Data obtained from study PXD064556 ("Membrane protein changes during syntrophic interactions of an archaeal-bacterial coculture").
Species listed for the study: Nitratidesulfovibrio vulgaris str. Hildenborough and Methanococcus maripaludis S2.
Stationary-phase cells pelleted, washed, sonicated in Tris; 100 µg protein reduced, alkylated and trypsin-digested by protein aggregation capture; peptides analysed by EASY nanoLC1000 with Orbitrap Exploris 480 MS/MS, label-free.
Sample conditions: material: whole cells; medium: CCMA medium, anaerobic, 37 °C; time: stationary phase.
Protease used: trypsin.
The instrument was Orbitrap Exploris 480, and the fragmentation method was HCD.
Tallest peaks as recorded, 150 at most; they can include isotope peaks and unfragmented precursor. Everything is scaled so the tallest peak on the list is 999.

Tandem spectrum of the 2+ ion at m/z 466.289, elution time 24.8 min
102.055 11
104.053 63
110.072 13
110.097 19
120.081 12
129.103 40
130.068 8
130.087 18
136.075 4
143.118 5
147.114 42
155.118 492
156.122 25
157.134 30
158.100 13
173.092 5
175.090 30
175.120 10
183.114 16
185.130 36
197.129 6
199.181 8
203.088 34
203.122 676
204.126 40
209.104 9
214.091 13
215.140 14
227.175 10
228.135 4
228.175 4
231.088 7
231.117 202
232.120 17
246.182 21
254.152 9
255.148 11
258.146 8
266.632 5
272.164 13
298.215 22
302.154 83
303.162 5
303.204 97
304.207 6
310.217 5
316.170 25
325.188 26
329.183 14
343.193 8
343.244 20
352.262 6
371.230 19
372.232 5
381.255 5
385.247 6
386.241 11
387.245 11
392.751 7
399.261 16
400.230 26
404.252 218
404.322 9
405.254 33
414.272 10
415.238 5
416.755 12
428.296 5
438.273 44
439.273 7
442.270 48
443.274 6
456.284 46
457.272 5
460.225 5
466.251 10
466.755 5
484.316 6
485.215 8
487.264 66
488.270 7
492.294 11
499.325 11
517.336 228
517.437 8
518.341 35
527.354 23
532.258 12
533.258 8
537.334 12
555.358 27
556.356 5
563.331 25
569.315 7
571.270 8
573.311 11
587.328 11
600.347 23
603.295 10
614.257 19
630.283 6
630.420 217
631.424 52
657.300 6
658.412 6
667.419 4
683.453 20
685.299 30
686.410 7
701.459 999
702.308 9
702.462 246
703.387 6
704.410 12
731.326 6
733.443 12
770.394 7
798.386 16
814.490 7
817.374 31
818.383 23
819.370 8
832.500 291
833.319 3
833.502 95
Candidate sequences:
  VMAIITGVK [near certain]
PTMs: none; Chemical formula: C42H78N10O11S; Calculated monoisotopic mass: 930.5572 Da; Matched intensity: 73%; Backbone bonds with an ion: 8 of 8; Protein match: Cell division protein FtsZ (ftsz2, Q6LX52); Residues: 325-333; Species: Methanococcus maripaludis; Residues the ladder does not order: none
What each peak is: 104.053 [Imm-M]; 129.103 [y1-H2O]; 130.087 [y1-NH3]; 147.114 [y1]; 157.134 [internal-AI-CO]; 175.090 [internal-MA-CO]; 185.130 [internal-AI]; 197.129 [internal-IT-H2O]; 199.181 [internal-II-CO]; 203.088 [internal-MA]; 203.122 [a2]; 204.126 [a2+i]; 215.140 [internal-IT]; 227.175 [internal-II]; 231.117 [b2]; 232.120 [b2+i]; 246.182 [y2]; 254.152 [internal-ITG-H2O]; 258.146 [internal-TGV]; 272.164 [internal-ITG]; 298.215 [internal-AII]; 302.154 [b3]; 303.204 [y3]; 304.207 [y3+i]; 316.170 [internal-MAI]; 371.230 [internal-ITGV]; 372.232 [internal-ITGV+i]; 385.247 [internal-IITG]; 386.241 [y4-H2O]; 387.245 [a4]; 399.261 [internal-AIIT]; 404.252 [y4]; 405.254 [y4+i]; 415.238 [b4]; 416.755 [y8^2]; 499.325 [y5-H2O]; 517.336 [y5]; 518.341 [y5+i]; 630.420 [y6]; 631.424 [y6+i]; 683.453 [y7-H2O]; 701.459 [y7]; 702.462 [y7+i]; 814.490 [y8-H2O]; 832.500 [y8]; 833.502 [y8+i]